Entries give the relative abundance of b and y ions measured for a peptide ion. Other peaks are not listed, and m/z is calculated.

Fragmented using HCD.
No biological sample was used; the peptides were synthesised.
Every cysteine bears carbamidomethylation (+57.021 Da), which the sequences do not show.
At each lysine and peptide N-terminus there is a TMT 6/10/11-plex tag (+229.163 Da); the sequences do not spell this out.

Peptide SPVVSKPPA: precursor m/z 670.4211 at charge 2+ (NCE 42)
ion at 187.11, 0.480 = y2+
ion at 284.16, 0.920 = y3+
ion at 317.20, 1.000 = b1+
ion at 414.26, 0.030 = b2+
ion at 512.32, 0.050 = y8++
ion at 513.32, 0.410 = b3+
ion at 528.84, 0.490 = b6++
ion at 577.37, 0.050 = b7++
ion at 612.39, 0.450 = b4+
ion at 641.42, 0.150 = y4+
ion at 699.42, 0.260 = b5+
ion at 728.45, 0.180 = y5+
ion at 827.52, 0.220 = y6+
ion at 926.59, 0.020 = y7+
ion at 1023.64, 0.140 = y8+
ion at 1056.68, 0.030 = b6+

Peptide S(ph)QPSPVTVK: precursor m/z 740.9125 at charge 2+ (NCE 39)
ion at 376.28, 1.000 = y1+
ion at 386.76, 0.050 = y5++
ion at 397.17, 0.300 = b1+
ion at 475.34, 0.380 = y2+
ion at 478.80, 0.010 = y7++
ion at 525.23, 0.030 = b2+
ion at 576.39, 0.570 = y3+
ion at 675.46, 0.050 = y4+
ion at 772.51, 0.450 = y5+
ion at 859.55, 0.080 = y6+
ion at 956.60, 0.300 = y7+
ion at 1084.66, 0.020 = y8+

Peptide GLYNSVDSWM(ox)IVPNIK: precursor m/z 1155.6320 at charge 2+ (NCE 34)
ion at 287.19, 0.040 = b1+
ion at 376.28, 0.240 = y1+
ion at 400.28, 0.090 = b2+
ion at 489.36, 0.080 = y2+
ion at 563.34, 0.080 = b3+
ion at 603.40, 0.020 = y3+
ion at 677.38, 0.080 = b4+
ion at 700.46, 1.000 = y4+
ion at 764.41, 0.080 = b5+
ion at 799.52, 0.130 = y5+
ion at 863.48, 0.080 = b6+
ion at 912.61, 0.040 = y6+
ion at 978.51, 0.200 = b7+
ion at 1059.64, 0.010 = y7+
ion at 1065.54, 0.060 = b8+
ion at 1251.62, 0.040 = b9+
ion at 1332.75, 0.010 = y9+
ion at 1398.66, 0.020 = b10+
ion at 1511.74, 0.020 = b11+
ion at 1610.81, 0.020 = b12+

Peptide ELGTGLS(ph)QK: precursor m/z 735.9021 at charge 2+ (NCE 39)
ion at 359.21, 1.000 = b1+
ion at 376.28, 0.830 = y1+
ion at 472.30, 0.360 = b2+
ion at 504.33, 0.200 = y2+
ion at 529.32, 0.310 = b3+
ion at 630.37, 0.210 = b4+
ion at 784.42, 0.110 = y4+
ion at 800.47, 0.100 = b6+

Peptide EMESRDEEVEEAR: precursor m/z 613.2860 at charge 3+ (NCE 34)
ion at 175.12, 0.330 = y1+
ion at 246.16, 0.550 = y2+
ion at 359.21, 0.110 = b1+
ion at 375.20, 0.120 = y3+
ion at 431.72, 0.050 = b5++
ion at 489.23, 0.160 = b6++
ion at 490.25, 0.100 = b2+
ion at 504.24, 0.110 = y4+
ion at 553.75, 0.140 = b7++
ion at 603.31, 0.200 = y5+
ion at 610.28, 1.000 = y10++
ion at 618.27, 0.280 = b8++
ion at 619.30, 0.460 = b3+
ion at 667.81, 0.090 = b9++
ion at 706.33, 0.040 = b4+
ion at 732.33, 0.750 = b10++
ion at 740.32, 0.160 = y12++
ion at 796.85, 0.820 = b11++
ion at 832.37, 0.210 = b12++
ion at 861.39, 0.110 = y7+
ion at 976.42, 0.120 = y8+

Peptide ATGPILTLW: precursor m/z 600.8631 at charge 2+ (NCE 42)
ion at 205.10, 0.150 = y1+
ion at 301.21, 0.130 = b1+
ion at 318.18, 0.050 = y2+
ion at 402.26, 0.110 = b2+
ion at 459.28, 0.840 = b3+
ion at 556.33, 0.130 = b4+
ion at 669.41, 1.000 = b5+
ion at 782.50, 0.310 = b6+
ion at 883.55, 0.090 = b7+

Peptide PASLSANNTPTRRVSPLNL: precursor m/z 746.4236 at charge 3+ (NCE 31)
ion at 132.10, 0.118 = y1+
ion at 246.14, 0.470 = y2+
ion at 398.26, 0.235 = b2+
ion at 456.28, 0.353 = y4+
ion at 485.29, 0.235 = b3+
ion at 576.85, 0.118 = y10++
ion at 598.38, 0.353 = b4+
ion at 627.37, 0.235 = y11++
ion at 684.39, 0.176 = y12++
ion at 685.41, 0.412 = b5+
ion at 720.39, 0.294 = b12++
ion at 741.41, 1.000 = y13++
ion at 756.45, 0.412 = b6+
ion at 820.45, 0.235 = y15++
ion at 870.49, 0.294 = b7+
ion at 920.51, 0.294 = y17++
ion at 956.02, 0.353 = y18++
ion at 984.53, 0.353 = b8+
ion at 996.56, 0.118 = b17++
ion at 1085.58, 0.118 = b9+

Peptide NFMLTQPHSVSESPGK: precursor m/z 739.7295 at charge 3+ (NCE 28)
ion at 530.35, 1.000 = y3+
ion at 599.82, 0.571 = b8++
ion at 617.38, 0.571 = y4+
ion at 627.34, 0.428 = y10++
ion at 643.33, 0.571 = b9++
ion at 692.87, 0.286 = b10++
ion at 735.41, 0.143 = b4+
ion at 736.38, 0.286 = b11++
ion at 746.42, 0.286 = y5+
ion at 800.90, 0.428 = b12++
ion at 833.46, 0.857 = y6+
ion at 836.45, 0.286 = b5+
ion at 844.42, 0.286 = b13++
ion at 932.53, 0.286 = y7+
ion at 964.51, 0.571 = b6+
ion at 1019.56, 0.428 = y8+